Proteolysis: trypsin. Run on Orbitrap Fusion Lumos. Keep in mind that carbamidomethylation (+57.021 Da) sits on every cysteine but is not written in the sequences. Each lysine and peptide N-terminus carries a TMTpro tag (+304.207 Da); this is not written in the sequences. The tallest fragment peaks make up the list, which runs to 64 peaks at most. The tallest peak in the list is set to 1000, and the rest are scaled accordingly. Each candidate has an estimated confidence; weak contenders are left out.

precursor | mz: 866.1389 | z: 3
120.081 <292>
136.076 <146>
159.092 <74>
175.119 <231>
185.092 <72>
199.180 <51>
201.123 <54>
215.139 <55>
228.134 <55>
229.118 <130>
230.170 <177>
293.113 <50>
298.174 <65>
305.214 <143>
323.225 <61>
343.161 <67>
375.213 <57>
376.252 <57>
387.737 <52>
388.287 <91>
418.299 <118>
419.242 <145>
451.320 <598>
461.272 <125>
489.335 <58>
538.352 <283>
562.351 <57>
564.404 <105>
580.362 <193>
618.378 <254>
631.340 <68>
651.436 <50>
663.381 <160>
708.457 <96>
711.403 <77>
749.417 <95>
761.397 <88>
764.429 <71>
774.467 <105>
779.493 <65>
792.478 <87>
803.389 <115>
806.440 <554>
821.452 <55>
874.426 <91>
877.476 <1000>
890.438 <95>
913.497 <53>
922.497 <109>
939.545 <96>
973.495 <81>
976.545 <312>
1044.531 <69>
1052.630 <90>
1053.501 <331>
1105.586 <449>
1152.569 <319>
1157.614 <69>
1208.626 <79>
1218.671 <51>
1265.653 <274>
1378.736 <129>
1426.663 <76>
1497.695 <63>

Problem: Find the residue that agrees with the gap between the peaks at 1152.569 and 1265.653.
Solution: The residue matching the gap of 113.084 is leucine or isoleucine (L/I), residue mass 113.084.

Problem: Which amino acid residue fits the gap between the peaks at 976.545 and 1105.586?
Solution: The two peaks differ by 129.041; this matches glutamate (E), residue mass 129.043.

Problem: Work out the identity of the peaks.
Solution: 175.119 -> y1+ +R, 419.242 -> y3+ +IM, 761.397 -> y6+ +NLD, 890.438 -> y7+ +E, 1053.501 -> y8+ +Y, 1152.569 -> y9+ +V, 1265.653 -> y10+ +I, 1378.736 -> y11+ +L, 376.252 -> b1+ +A, 489.335 -> b2+ +L, 618.378 -> b3+ +E, 749.417 -> b4+ +M, 806.440 -> b5+ +G, 877.476 -> b6+ +A, 976.545 -> b7+ +V, 1105.586 -> b8+ +E, 1218.671 -> b9+ +I, 201.123 -> internal VE-CO, 228.134 -> internal NL, 229.118 -> internal VE, 293.113 -> internal YE, 343.161 -> internal NLD, 136.076 -> Imm-Y, 305.214 -> whole tag

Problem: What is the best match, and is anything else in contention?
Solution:
#1 ALEMGAVEILIVYENLDIMR: 99%

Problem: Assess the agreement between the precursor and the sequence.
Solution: -1.1 ppm, based on a calculated m/z of 866.1398.

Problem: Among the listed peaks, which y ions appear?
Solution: y1, y3, y6, y7, y8, y9, y10 and y11.

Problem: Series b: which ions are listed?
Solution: b1, b2, b3, b4, b5, b6, b7, b8 and b9.

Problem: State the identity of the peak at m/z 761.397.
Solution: The peak at m/z 761.397 belongs to y6+, i.e. the last 6 residues (NLDIMR), charge 1+.